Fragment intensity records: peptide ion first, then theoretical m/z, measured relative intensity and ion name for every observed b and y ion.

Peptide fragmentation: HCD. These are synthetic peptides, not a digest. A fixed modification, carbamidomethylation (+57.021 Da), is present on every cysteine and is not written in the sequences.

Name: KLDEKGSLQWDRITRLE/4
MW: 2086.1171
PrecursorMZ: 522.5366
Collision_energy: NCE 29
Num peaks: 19
148.060 59 y1
242.186 5 b2
261.145 14 y2
357.213 18 b3
394.243 14 y6(2+)
486.256 14 b4
523.951 5 b13(3+)
534.630 14 y13(3+)
544.796 27 y8(2+)
577.644 45 y14(3+)
608.825 73 y9(2+)
615.987 55 y15(3+)
650.830 5 b11(2+)
653.681 100 y16(3+)
665.367 68 y10(2+)
708.883 14 y11(2+)
737.394 64 y12(2+)
785.423 9 b13(2+)
801.442 9 y13(2+)

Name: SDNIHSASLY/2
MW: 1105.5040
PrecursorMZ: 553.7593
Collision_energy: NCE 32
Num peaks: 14
182.081 100 y1
203.066 7 b2
295.165 11 y2
317.109 7 b3
406.680 1 b8(2+)
430.193 4 b4
540.266 2 y5
567.252 26 b5
654.284 17 b6
677.325 3 y6
725.321 18 b7
812.353 43 b8
904.452 1 y8
925.437 7 b9

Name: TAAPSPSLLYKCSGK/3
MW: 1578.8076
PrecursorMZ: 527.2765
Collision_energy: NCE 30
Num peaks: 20
147.113 6 y1
173.092 90 b2
204.134 2 y2
244.129 17 b3
291.166 2 y3
451.197 7 y4
484.765 1 y8(2+)
528.281 4 y9(2+)
576.808 100 y10(2+)
579.292 11 y5
620.324 46 y11(2+)
668.850 86 y12(2+)
704.369 51 y13(2+)
739.887 5 y14(2+)
742.355 19 y6
855.439 18 y7
968.523 6 y8
1055.555 7 y9
1152.608 22 y10
1239.640 10 y11

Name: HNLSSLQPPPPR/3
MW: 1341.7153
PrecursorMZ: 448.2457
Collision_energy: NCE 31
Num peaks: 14
175.119 5 y1
233.642 14 y4(2+)
252.109 14 b2
272.172 3 y2
282.169 27 y5(2+)
365.193 10 b3
369.224 20 y3
452.225 5 b4
466.277 38 y4
539.257 29 b5
563.330 100 y5
652.341 14 b6
691.389 2 y6
780.400 6 b7